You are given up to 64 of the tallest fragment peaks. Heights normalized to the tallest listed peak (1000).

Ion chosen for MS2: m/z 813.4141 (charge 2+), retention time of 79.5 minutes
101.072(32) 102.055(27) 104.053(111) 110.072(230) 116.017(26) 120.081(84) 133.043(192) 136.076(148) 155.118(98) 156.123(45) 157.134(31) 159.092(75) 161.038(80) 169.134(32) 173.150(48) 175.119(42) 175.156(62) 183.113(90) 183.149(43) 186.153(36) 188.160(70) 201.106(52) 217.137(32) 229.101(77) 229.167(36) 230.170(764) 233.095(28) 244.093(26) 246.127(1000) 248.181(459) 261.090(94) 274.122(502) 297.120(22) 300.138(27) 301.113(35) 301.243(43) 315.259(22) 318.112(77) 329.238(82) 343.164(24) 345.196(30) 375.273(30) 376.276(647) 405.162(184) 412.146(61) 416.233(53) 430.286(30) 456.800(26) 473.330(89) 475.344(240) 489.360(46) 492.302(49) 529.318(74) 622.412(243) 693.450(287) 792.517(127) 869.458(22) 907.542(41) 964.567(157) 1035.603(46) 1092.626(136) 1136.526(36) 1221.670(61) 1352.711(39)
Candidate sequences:
1) C[Carbamidomethyl]LMEGAGDVAFVK[TMT6plex] (99%)
Mods: carbamidomethylation on C1 and a TMT 6/10/11-plex tag on K13
Monoisotopic mass: 1624.8156 Da
Precursor mass error: -1.2 ppm
Backbone bonds with an ion: 11 of 12
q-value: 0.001
Taxon: Bos taurus
Measured neutral mass: 1624.814 Da
Order not shown by the fragments: C1-L2
Annotation: 376.28 is y1; 475.34 is y2; 622.41 is y3; 693.45 is y4; 792.52 is y5; 907.54 is y6; 964.57 is y7; 1035.60 is y8; 1092.63 is y9; 1221.67 is y10; 1352.71 is y11; 274.12 is b2; 405.16 is b3; 133.04 is a1; 246.13 is a2; 233.10 is int. ME-CO; 244.09 is int. AGD; 261.09 is int. ME; 301.11 is int. GAGD; 318.11 is int. MEG; 102.06 is immonium E; 104.05 is immonium M; 120.08 is immonium F; 230.17 is whole tag

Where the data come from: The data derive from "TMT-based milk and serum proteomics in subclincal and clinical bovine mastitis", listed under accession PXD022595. Sample: Bos taurus. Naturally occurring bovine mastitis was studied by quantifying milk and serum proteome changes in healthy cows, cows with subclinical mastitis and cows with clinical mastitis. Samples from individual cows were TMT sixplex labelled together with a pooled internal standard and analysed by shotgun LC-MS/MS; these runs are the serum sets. Sample conditions: material: serum. Proteins were proteolysed with trypsin. Instrument of acquisition: Q Exactive.